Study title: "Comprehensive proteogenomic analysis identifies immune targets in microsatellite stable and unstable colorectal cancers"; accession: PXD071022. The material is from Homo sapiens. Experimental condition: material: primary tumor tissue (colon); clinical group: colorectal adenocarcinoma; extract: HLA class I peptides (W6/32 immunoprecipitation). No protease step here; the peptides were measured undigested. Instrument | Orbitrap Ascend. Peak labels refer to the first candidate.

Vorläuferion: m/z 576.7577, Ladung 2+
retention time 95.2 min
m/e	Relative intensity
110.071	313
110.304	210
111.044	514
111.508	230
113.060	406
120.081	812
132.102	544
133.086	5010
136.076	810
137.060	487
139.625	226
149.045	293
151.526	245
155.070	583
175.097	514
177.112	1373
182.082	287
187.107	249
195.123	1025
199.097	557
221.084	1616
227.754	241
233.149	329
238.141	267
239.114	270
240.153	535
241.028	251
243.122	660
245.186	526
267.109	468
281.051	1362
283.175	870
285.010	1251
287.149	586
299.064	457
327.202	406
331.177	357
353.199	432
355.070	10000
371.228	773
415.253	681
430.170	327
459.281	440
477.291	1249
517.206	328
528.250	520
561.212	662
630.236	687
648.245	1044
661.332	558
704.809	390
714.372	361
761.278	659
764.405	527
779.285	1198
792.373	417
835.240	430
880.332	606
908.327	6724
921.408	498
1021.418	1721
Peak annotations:
110.071,imm(H)
132.102,y1
136.076,imm(Y)
239.114,a2
245.186,y2
267.109,b2
430.170,b3
561.212,b4
630.236,b5-H2O
648.245,b5
761.278,b6-H2O
779.285,b6
880.332,a7
908.327,b7
1021.418,b8
First choice: HEYMSMELL [99%]
PTMs: none; Mass error: +1.5 ppm; Backbone bonds with an ion: 7 of 8; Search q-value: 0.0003; Protein: Succinate--CoA ligase [ADP-forming] subunit beta, mitochondrial (SUCLA2, Q9P2R7); Position in protein: 56-64; Precursor neutral mass: 1151.501 Da